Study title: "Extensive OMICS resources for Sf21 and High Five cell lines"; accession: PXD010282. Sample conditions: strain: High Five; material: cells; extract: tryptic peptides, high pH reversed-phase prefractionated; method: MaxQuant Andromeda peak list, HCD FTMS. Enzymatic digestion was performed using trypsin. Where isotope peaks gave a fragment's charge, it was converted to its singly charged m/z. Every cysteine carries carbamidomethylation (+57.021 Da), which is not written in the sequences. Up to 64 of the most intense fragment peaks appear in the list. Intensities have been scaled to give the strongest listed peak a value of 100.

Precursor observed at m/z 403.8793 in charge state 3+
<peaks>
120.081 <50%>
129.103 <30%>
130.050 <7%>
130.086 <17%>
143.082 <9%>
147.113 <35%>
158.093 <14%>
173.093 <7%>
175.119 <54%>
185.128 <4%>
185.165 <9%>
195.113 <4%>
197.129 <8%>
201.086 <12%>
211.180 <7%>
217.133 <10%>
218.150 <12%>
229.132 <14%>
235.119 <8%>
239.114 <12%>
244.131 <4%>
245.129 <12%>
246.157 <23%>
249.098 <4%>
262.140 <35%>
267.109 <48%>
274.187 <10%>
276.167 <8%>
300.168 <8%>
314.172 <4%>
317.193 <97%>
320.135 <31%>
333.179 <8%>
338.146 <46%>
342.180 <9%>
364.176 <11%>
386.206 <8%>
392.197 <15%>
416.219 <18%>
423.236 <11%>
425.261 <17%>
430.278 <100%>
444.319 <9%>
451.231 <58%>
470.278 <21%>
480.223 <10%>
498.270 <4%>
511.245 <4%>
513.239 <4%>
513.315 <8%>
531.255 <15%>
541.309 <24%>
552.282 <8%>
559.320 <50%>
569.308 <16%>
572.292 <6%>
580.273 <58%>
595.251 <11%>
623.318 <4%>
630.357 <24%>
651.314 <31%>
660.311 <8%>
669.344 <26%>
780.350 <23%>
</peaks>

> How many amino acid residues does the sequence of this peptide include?
Peptide length = 11 residues.

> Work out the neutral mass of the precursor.
Subtract 1.00728 from the m/z and multiply the result by 3: 1208.616 Da.

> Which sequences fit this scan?
1. HEALEAELAAR (confident)

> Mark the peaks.
143.082 -> AA internal, 158.093 -> y1-NH3, 173.093 -> EA-CO internal, 175.119 -> y1, 185.128 -> AL internal, 201.086 -> EA internal, 229.132 -> y2-NH3, 239.114 -> a2, 246.157 -> y2, 249.098 -> b2-H2O, 267.109 -> b2, 300.168 -> y3-NH3, 314.172 -> EAL internal, 317.193 -> y3, 320.135 -> b3-H2O, 338.146 -> b3, 423.236 -> a4, 430.278 -> y4, 451.231 -> b4, 541.309 -> y5-H2O, 552.282 -> a5, 559.320 -> y5, 580.273 -> b5, 623.318 -> a6, 630.357 -> y6, 651.314 -> b6, 780.350 -> b7